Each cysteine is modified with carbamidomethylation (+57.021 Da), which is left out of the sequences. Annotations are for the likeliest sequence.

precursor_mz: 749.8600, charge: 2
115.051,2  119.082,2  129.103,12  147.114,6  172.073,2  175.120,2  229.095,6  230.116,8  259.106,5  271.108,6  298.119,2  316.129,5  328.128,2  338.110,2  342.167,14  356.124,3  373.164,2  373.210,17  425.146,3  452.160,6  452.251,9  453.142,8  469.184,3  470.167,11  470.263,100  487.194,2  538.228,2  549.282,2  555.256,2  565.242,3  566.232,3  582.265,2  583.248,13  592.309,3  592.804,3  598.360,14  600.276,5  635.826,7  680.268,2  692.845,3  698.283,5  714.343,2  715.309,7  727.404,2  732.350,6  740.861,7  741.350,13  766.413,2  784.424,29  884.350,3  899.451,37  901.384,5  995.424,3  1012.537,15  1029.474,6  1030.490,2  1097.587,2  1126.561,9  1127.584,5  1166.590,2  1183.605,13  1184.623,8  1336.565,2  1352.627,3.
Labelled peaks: 147.114 (y1), 373.210 (y3), 470.263 (y4), 598.360 (y5), 727.404 (y6), 784.424 (y7), 899.451 (y8), 1012.537 (y9), 1126.561 (y10), 1183.605 (y11), 592.309 (y11 2+), 635.826 (y12 2+), 692.845 (y13 2+), 115.051 (b2), 229.095 (b3), 316.129 (b4), 487.194 (b6), 600.276 (b7), 715.309 (b8), 901.384 (b10), 1029.474 (b11), 1352.627 (b14), 129.103 (y1-H2O), 452.251 (y4-H2O), 766.413 (y7-H2O), 1166.590 (y11-NH3), 298.119 (b4-H2O), 356.124 (b5-NH3), 469.184 (b6-H2O), 470.167 (b6-NH3), 582.265 (b7-H2O), 583.248 (b7-NH3), 698.283 (b8-NH3), 884.350 (b10-NH3), 555.256 (b12-NH3 2+), 740.861 (precursor-H2O 2+), 741.350 (precursor-NH3 2+), 172.073 (internal GN), 259.106 (internal GNS)
Suggested sequence: GGNSGNLDGEKPPEK
ID confidence: 99%
Monoisotopic mass: 1497.7059 Da
Mass error: -0.3 ppm
Explained intensity: 80%
Organism: Homo sapiens
Measured neutral mass: 1497.705 Da
Stretches of unproven order: P13-E14

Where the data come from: Organism of origin: Homo sapiens. Fragmentation type: HCD.